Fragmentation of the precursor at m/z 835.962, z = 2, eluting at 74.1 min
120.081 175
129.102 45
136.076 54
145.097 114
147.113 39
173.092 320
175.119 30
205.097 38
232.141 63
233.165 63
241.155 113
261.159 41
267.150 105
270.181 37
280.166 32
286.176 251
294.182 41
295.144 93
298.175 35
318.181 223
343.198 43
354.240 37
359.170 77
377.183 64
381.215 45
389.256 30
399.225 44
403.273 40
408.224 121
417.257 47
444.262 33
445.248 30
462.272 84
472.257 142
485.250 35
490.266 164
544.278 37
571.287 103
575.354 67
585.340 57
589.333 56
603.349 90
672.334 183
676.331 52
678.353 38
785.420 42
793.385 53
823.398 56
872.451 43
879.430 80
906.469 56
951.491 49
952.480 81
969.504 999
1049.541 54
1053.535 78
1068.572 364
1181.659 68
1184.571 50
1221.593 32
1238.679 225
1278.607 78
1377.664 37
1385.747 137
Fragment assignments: 147.113 y1; 294.182 y2; 408.224 y3; 571.287 y4; 672.334 y5; 785.420 y6; 872.451 y7; 969.504 y8; 1068.572 y9; 1181.659 y10; 1238.679 y11; 1385.747 y12; 173.092 b2; 286.176 b3; 490.266 b5; 603.349 b6; 129.102 y1-H2O; 951.491 y8-H2O; 952.480 y8-NH3; 472.257 b5-H2O; 585.340 b6-H2O; 145.097 a2; 462.272 a5; 575.354 a6; 205.097 int. FG; 233.165 int. IF-CO; 261.159 int. IF; 270.181 int. GIV; 280.166 int. PSI-H2O; 298.175 int. PSI; 318.181 int. IFG; 399.225 int. PSIT; 676.331 int. PSITYN; 120.081 immonium F; 136.076 immonium Y
Best hit: TAIFGIVPSITYNFK
Estimated probability: 0.99
Formula: C81H123N17O21 | Calculated mass: 1669.9079 Da | Bond coverage: 13 of 14 | Precursor neutral mass: 1669.909 Da
Looks chimeric with: FFVGGDGLGNFTLDGR, charge 2, m/z 836.41; its peaks: 175.119 y1; 232.141 y2; 295.144 b2; 793.385 b8; 879.430 y8; 1049.541 y10; 1221.593 y12; 1278.607 y13

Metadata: Sampled organism(s): Maribacter sp. MAR_2009_72. Conditions of this sample: strain: MAR_2009_72 (DSM 29384); material: cells; medium: HaHa_100V with 0.3 g/L casamino acids; treatment: galactose; dose: 2 g/L; time: harvest at OD600 0.25. Protease: trypsin. The measurements used Q Exactive HF as the mass spectrometer and HCD for fragmentation.